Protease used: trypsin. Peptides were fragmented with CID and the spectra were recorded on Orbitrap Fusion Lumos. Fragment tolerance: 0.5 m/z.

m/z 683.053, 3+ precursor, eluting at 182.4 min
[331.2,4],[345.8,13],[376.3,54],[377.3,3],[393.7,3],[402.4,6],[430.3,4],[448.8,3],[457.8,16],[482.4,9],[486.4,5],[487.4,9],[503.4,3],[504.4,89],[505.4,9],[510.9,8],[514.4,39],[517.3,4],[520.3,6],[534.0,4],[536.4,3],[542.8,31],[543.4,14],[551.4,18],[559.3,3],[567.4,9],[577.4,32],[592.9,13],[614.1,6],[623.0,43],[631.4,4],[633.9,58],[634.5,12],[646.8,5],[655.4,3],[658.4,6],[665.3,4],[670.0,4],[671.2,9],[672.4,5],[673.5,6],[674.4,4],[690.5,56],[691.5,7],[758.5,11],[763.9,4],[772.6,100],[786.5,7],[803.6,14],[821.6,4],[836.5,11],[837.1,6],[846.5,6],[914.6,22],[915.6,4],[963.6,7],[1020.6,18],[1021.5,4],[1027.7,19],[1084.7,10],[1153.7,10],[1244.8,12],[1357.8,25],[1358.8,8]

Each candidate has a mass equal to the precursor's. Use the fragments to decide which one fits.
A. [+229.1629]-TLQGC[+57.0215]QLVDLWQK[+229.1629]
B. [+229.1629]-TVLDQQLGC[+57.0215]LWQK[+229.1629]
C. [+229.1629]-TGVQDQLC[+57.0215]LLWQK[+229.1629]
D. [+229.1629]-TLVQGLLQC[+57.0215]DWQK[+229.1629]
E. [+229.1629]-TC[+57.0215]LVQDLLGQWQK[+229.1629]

B - [+229.1629]-TVLDQQLGC[+57.0215]LWQK[+229.1629].

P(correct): 99%
Fragment matches: b1 331.2, y3^2+ 345.8, y1 376.3, y1 M+1 377.3, b2 430.3, b6-H2O^2+ 448.8, b6^2+ 457.8, y5^2+ 482.4, y2-H2O 486.4, y2-NH3 487.4, y2 504.4, y2 M+1 505.4, y6^2+ 510.9, b7^2+ 514.4, b8-H2O^2+ 534.0, b8^2+ 542.8, b3 543.4, y7^2+ 567.4, b9^2+ 623.0, y8^2+ 631.4, b4 658.4, y3-NH3 673.5, y3-NH3 M+1 674.4, y3 690.5, y3 M+1 691.5, a5 758.5, b11^2+ 772.6, y4 803.6, b12^2+ 836.5, b6 914.6, b6 M+1 915.6, y5 963.6, y6 1020.6, y6 M+1 1021.5, b7 1027.7, b8 1084.7, b9 1244.8, b10 1357.8, b10 M+1 1358.8